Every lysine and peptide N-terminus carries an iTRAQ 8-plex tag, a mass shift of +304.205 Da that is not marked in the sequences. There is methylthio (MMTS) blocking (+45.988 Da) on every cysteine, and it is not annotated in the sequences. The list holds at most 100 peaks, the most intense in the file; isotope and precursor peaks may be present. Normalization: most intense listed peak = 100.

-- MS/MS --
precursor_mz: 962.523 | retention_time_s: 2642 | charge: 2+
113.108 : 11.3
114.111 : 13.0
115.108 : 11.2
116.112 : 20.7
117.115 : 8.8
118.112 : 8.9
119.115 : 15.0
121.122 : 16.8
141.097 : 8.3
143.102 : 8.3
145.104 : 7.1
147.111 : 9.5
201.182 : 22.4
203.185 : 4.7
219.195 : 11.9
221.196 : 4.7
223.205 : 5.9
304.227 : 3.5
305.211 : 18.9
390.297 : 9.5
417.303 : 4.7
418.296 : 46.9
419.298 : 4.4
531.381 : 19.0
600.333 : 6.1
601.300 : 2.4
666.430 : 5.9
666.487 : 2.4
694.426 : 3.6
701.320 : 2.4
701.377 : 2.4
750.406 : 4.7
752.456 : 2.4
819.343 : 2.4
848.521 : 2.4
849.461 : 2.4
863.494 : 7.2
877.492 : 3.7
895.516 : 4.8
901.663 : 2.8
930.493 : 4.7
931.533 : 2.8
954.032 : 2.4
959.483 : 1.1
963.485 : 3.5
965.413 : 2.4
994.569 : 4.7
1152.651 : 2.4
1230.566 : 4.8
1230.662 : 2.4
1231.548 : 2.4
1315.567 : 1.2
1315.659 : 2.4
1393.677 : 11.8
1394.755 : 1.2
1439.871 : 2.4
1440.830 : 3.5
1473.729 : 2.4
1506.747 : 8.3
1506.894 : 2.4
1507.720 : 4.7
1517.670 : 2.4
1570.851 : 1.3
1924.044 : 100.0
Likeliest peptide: IIYGGSVTGATCK
Confidence: 99%
Modified residues: only the fixed ones
Theoretical neutral mass: 1923.0419 Da
Intensity explained: 65%
Bond coverage: 6 of 12
Protein's organism: Homo sapiens
Neutral mass: 1923.031 Da
Annotated peaks:
* 1393.677 = y11
* 1506.747 = y12
* 418.296 = b1
* 531.381 = b2
* 895.516 = b6
* 994.569 = b7
* 1152.651 = b9
* 1473.729 = b12
* 877.492 = b6-H2O
* 390.297 = a1
* 1924.044 = prec
* 305.211 = intact tag
* 113.108 = reporter ion
* 114.111 = reporter ion
* 115.108 = reporter ion
* 116.112 = reporter ion
* 117.115 = reporter ion
* 118.112 = reporter ion
* 119.115 = reporter ion
* 121.122 = reporter ion
* 419.298 = b1 iso1

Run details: The sample derives from Homo sapiens. Conditions of this sample: strain: Calu-3; material: cells. Protein cleavage by trypsin. Instrument of acquisition: TripleTOF 5600.